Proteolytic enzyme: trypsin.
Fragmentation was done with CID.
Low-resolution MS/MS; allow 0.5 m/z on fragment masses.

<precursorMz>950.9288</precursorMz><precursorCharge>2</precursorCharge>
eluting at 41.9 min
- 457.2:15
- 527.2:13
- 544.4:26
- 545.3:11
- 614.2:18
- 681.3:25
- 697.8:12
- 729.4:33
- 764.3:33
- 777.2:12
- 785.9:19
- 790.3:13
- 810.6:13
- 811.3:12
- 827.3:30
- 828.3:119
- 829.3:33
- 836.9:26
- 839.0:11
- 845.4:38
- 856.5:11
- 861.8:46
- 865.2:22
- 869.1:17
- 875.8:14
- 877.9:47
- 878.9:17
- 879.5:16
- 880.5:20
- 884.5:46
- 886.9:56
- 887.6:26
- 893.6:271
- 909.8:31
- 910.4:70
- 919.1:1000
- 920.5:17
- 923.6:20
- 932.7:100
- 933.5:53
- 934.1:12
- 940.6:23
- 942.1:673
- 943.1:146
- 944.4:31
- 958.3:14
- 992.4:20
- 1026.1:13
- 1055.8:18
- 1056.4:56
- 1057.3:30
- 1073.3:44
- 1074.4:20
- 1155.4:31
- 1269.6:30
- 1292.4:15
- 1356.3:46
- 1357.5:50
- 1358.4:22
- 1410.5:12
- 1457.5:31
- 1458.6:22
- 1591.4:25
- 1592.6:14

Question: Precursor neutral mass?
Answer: Neutral mass = 2 × (m/z − 1.00728) = 1899.843 Da.

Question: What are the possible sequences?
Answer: DGGTLTSNVIDM(+15.99)HSM(+15.99)YK 0.99

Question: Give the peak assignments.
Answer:
mz,ion
544.4,y4
681.3,y5
827.3,b9-H2O
828.3,y6
829.3,y6+i
845.4,b9
893.6,y16(2+)
942.1,precursor-H2O(2+)
1073.3,b11
1074.4,b11+i
1155.4,y9
1269.6,y10
1356.3,y11
1357.5,b13
1358.4,b13+i
1457.5,y12
1458.6,y12+i
1591.4,b15
1592.6,b15+i

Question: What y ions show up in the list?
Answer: y4, y5, y6, y9, y10, y11, y12 and y16.

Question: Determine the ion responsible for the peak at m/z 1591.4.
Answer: m/z 1591.4 represents b15, namely the first 15 residues (DGGTLTSNVIDMHSM), charge 1+.